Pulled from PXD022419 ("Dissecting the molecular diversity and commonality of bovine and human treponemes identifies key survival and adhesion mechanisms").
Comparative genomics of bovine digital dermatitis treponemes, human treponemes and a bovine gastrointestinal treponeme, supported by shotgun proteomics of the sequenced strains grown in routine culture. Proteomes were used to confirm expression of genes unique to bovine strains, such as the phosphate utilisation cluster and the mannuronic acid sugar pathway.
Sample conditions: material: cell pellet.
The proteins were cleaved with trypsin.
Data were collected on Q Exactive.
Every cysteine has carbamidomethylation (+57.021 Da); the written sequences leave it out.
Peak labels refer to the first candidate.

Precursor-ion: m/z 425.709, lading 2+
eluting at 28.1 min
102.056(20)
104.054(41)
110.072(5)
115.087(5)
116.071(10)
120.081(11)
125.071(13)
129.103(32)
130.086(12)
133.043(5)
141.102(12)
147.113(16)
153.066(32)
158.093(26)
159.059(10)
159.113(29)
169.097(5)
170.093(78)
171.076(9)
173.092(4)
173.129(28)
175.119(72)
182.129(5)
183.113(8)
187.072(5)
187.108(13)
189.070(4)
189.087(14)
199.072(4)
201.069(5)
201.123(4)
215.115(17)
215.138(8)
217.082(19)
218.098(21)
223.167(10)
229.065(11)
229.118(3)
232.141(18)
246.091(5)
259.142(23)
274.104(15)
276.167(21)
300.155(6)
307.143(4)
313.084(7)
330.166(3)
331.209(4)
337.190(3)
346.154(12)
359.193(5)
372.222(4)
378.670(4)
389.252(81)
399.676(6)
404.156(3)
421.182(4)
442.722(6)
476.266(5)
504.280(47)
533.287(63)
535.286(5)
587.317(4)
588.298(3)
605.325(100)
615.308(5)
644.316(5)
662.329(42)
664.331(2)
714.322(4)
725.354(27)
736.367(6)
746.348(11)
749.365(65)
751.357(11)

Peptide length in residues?
It has 7 residues.

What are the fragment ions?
{"y5": 605.325, "y3": 389.252, "y1": 175.119, "y4": 504.280, "immonium M": 104.054, "y1-NH3": 158.093, "y2-NH3": 259.142, "a2": 218.098, "y2": 276.167, "b2-NH3": 229.065, "y6": 736.367, "b2": 246.091, "y5-H2O": 587.317, "y3-NH3": 372.222, "y5-NH3": 588.298, "int TDL": 330.166}

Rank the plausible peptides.
NMTDLTR (confidence 0.99)
Probable second peptide in the scan: VSEGLMGR (2+), giving b2 187.108, y2 232.141, y4 476.266, y5 533.287, y6 662.329, y7 749.365